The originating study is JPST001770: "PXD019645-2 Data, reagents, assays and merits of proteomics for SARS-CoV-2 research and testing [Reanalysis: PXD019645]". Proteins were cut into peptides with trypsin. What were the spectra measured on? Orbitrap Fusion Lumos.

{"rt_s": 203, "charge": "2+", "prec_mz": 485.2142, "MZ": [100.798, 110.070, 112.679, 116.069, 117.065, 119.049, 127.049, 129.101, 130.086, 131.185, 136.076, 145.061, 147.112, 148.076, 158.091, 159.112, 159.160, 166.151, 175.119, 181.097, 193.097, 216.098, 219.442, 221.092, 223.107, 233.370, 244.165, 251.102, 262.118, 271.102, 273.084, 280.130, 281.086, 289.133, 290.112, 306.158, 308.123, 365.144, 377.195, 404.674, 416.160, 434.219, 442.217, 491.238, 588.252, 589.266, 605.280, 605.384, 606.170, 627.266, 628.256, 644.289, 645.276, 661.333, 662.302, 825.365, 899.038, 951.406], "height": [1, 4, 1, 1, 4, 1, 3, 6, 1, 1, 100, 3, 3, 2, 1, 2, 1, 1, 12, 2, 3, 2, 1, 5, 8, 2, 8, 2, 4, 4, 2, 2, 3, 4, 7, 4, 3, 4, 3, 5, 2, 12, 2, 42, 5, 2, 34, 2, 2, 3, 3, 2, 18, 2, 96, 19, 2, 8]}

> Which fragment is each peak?
117.065: a2
127.049: b2-18
136.076: imm. Y
145.061: b2
158.091: y1-17
175.119: y1
193.097: int YG-28
221.092: int YG
223.107: int SY-28
251.102: int SY
280.130: a3
289.133: y2-17
290.112: b3-18
306.158: y2
308.123: b3
365.144: b4
377.195: y3
404.674: y8-17^2
434.219: y4
491.238: y5
588.252: y6-17
605.280: y6
645.276: y7-17
662.302: y7
825.365: y8

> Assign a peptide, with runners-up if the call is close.
- GSYGNGGAMR - 99%